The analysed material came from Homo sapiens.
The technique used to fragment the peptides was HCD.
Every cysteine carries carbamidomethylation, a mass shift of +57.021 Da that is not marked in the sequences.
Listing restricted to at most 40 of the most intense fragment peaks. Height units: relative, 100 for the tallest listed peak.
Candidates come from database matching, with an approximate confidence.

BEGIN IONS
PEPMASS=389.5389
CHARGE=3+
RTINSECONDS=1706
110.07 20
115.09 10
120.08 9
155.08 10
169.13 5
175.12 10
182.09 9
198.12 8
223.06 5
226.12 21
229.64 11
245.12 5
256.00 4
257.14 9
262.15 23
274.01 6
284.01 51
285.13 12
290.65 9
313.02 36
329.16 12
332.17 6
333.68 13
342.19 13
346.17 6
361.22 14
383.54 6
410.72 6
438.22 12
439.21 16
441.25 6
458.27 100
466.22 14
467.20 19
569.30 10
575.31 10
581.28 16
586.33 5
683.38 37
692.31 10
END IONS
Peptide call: QAFHPQPVSR (secure)
Chemical formula: C52H79N17O14; Error: -3.7 ppm; Backbone bonds with an ion: 7 of 9; From protein: Leucine-rich repeats and immunoglobulin-like domains protein 1 (LRIG1, Q96JA1); Species: Homo sapiens; Measured neutral mass: 1165.595 Da; Order taken from the database: Q1-F3
Assigned peaks:
110.07: Imm-H
120.08: Imm-F
175.12: y1
182.09: b2-18
198.12: PQ-28 internal
226.12: PQ internal
229.64: y4^2
245.12: y2-17
257.14: FH-28 internal
262.15: y2
285.13: FH internal
329.16: b3-18
333.68: y6-17^2
342.19: y6^2
346.17: b6-18^2
361.22: y3
383.54: prec-18^3
410.72: y7^2
441.25: y4-17
458.27: y4
466.22: b4-18
467.20: b4-17
569.30: y5-17
581.28: b5
586.33: y5
683.38: y6
692.31: b6-17